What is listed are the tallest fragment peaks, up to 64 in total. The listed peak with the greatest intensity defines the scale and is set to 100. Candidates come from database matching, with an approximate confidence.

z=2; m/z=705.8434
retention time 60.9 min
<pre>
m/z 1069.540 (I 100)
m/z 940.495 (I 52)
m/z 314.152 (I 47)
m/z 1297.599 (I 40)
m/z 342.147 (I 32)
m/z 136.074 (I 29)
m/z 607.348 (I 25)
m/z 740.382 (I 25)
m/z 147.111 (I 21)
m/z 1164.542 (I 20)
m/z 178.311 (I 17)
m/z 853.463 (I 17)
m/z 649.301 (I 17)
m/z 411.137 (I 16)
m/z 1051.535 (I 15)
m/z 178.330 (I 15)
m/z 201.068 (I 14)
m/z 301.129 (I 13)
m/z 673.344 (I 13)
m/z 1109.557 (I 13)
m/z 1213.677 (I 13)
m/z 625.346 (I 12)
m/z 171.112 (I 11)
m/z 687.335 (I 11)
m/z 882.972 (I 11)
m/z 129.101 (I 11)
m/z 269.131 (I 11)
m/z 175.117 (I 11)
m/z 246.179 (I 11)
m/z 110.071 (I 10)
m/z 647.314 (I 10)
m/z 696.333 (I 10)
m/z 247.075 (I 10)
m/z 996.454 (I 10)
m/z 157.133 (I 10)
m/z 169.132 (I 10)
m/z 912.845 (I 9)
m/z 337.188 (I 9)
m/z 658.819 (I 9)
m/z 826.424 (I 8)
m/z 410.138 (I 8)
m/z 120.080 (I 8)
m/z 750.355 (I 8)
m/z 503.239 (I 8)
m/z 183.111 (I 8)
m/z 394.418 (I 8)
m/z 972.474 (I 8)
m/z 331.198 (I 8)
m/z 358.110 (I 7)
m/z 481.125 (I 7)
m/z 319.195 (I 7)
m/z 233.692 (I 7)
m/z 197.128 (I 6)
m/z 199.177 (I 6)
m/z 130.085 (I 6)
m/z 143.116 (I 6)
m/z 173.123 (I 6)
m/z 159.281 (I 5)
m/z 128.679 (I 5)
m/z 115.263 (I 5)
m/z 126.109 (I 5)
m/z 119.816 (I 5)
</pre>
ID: LC[Nethylmaleimide]ESLDYTTIK 99%
Modifications: N-ethylmaleimide on C2; Elemental formula: C62H99N13O22S; Monoisotopic mass: 1409.6748 Da; Intensity explained: 49%; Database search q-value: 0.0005; Order not shown by the fragments: D6-I10
Assigned peaks: y1-H2O (129.101); y1-NH3 (130.085); immonium Y (136.074); y1 (147.111); a2 (314.152); b2 (342.147); y5-H2O (607.348); y10^2+ (649.301); y6 (740.382); y7 (853.463); y8 (940.495); y9-H2O (1051.535); y9 (1069.540); y10 (1297.599)

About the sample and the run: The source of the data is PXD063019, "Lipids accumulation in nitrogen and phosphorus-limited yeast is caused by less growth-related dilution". Species listed for the study: Yarrowia lipolytica and Rhodotorula toruloides. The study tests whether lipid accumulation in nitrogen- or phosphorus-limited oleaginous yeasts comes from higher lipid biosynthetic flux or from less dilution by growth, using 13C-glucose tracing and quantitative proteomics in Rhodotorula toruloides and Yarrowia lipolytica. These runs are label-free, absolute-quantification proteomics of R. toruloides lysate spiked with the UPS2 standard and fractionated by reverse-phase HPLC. The sample: strain: IFO0880; material: cells; method: label-free data-dependent acquisition, Orbitrap Fusion Lumos. The proteins had been digested by trypsin. The spectra were recorded with HCD fragmentation.